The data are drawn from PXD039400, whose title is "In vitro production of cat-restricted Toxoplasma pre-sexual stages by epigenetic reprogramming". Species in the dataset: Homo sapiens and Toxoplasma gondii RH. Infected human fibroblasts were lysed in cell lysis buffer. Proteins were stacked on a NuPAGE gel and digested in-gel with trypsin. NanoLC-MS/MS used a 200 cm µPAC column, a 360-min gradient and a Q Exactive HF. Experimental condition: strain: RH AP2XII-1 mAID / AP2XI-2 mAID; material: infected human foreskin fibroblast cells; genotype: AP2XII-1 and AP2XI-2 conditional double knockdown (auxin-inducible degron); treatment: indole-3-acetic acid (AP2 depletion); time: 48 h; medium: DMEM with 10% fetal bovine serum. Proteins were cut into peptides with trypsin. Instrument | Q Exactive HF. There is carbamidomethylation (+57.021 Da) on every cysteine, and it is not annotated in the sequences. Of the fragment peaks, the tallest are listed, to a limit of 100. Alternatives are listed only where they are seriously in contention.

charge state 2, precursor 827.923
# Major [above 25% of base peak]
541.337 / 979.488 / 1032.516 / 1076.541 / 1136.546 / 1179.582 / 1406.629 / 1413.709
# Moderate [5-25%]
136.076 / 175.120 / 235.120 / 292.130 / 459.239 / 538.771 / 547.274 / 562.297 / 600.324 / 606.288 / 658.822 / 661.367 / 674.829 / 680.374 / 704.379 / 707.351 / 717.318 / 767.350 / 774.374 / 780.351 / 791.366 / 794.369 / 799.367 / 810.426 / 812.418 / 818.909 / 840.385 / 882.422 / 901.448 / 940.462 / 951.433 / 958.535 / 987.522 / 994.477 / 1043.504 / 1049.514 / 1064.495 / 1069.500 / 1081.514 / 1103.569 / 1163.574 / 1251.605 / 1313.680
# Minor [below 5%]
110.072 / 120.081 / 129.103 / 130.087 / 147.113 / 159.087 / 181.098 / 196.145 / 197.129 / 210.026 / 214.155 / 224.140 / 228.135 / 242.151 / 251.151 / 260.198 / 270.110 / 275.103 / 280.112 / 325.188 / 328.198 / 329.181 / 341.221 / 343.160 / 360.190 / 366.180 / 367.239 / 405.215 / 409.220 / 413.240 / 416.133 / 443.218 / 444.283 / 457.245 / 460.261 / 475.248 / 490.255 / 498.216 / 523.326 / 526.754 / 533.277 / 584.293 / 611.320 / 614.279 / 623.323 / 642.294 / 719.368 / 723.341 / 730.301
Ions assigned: y_1 at 147.113, y_4 at 475.248, y_9 at 1032.516, y_10 at 1179.582, y_11++ at 658.822, y_12 at 1413.709, y_12++ at 707.351, b_2 at 242.151, b_5 at 623.323, b_9 at 1081.514, b_12++ at 719.368, y_1-H2O at 129.103, y_1-NH3 at 130.087, y_3-H2O at 328.198, y_3-NH3 at 329.181, y_4-H2O at 457.245, b_2-H2O at 224.140, b_4-NH3 at 459.239, b_8-NH3 at 951.433, b_9-NH3 at 1064.495, b_10-NH3 at 1163.574, a_2 at 214.155, parent-H2O++ at 818.909, immonium H at 110.072, immonium F at 120.081
Peptide candidates: {"QLPHFTDELVEQAK": "good, 90%"}
PTMs: none
Monoisotopic mass: 1653.8362 Da
Bonds covered: 8 of 13
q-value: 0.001
Taxon: Toxoplasma gondii
Observed mass: 1653.831 Da
Stretches of unproven order: Q1-L2, T6-L9, E11-Q12